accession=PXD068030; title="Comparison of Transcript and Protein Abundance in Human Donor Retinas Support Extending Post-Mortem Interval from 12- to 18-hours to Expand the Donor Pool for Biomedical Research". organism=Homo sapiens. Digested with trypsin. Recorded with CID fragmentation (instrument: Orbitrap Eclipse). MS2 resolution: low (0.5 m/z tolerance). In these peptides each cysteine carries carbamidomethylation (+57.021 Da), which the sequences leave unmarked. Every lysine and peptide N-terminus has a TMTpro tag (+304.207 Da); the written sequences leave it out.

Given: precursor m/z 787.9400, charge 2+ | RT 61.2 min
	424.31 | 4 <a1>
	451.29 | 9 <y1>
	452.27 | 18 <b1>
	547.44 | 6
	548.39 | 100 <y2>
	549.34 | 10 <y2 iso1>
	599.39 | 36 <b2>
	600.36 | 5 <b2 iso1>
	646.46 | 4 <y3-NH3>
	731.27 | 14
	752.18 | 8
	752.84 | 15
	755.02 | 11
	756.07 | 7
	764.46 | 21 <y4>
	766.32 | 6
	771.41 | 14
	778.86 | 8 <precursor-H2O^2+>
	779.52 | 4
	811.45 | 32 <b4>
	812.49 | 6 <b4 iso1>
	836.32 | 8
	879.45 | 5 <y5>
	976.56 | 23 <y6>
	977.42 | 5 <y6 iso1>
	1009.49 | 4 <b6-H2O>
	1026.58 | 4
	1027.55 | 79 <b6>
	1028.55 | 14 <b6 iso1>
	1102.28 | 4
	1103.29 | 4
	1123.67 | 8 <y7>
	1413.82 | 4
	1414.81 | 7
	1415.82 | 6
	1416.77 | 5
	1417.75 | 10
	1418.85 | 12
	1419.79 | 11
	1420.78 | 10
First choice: FFPDTDPK
Confidence: firm, 99%
PTMs: only the fixed ones; Calculated mass: 1573.8637 Da; Bond coverage: 6 of 7; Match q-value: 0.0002; Species: Homo sapiens; Precursor neutral mass: 1573.865 Da; Residues whose order the peaks leave open: T5-D6